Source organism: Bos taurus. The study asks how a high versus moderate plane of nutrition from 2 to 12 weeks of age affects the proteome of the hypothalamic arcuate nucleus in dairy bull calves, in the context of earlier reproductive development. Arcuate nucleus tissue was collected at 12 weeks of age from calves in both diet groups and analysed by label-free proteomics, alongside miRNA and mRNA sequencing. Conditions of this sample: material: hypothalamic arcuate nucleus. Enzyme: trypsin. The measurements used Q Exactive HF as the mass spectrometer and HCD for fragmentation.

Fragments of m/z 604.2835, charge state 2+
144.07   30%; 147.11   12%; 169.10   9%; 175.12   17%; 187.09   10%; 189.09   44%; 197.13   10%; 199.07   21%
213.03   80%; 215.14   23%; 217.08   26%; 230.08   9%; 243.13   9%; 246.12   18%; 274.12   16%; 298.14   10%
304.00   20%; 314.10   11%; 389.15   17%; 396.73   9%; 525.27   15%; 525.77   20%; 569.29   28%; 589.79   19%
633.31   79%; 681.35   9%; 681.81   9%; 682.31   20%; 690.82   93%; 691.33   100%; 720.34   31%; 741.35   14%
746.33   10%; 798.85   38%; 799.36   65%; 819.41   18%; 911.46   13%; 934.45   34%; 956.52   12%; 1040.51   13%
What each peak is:
y5: 633.31
y8: 934.45
y6: 720.34
y7: 819.41
a2: 246.12
b3: 389.15
y1: 175.12
b2: 274.12
Peptide matches:
1. SWDVSEESLR, secure
Modifications: none | Backbone bonds with an ion: 5 of 9 | From protein: Vinexin (SORBS3, A0A3Q1M0U3) | Taxon: Bos taurus | Residues the ladder does not order: S1-W2, E6-L9
Likely interfering peptide: APEMVNLYSGK, 2+, precursor 604.80. Ions: y1 147.11, b2 169.10, b3 298.14, y6 681.35, y8 911.46, y9 1040.51